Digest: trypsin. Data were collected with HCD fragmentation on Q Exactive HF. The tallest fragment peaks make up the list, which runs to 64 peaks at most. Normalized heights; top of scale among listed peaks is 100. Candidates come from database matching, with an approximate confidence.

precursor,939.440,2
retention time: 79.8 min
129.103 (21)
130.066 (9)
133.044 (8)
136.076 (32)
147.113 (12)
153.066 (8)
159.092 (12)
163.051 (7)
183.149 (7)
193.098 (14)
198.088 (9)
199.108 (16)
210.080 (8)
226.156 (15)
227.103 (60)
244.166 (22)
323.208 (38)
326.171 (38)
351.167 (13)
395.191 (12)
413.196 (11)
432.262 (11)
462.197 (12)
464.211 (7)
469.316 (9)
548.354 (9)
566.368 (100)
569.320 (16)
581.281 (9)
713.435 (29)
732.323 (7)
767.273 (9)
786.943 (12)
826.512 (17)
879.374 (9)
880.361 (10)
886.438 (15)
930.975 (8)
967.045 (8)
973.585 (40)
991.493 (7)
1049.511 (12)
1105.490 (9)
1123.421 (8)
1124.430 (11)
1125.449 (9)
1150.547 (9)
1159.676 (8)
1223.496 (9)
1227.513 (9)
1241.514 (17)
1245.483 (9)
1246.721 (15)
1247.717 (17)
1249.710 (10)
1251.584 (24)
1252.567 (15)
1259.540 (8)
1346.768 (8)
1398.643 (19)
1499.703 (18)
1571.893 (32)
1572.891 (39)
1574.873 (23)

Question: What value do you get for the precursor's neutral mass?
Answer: That works out to 1876.865 Da: (m/z − 1.00728) × 2.

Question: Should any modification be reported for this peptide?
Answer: No modification to report.

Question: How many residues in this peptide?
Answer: The peptide has 15 residues.

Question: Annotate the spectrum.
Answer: 147.11 y1, 432.26 y3, 569.32 y4, 886.44 y6, 1049.51 y7, 1150.55 y8, 1251.58 y9, 1398.64 y10, 1499.70 y11, 129.10 y1-H2O, 198.09 b3-H2O, 462.20 b5-H2O, 136.08 Imm-Y, 159.09 Imm-W

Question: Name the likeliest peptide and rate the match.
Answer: ASGYTFTTYWMHWVK
Confidence: confident

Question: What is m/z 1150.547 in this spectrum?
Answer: Ion: y8. m/z: 1150.547. Corresponds to the last 8 residues (TYWMHWVK), charge 1+.

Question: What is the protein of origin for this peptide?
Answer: ScFv 6H8 protein (scFv 6H8, Q7TQM2), residues 24 to 38.

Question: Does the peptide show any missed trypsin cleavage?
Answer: Count: 0.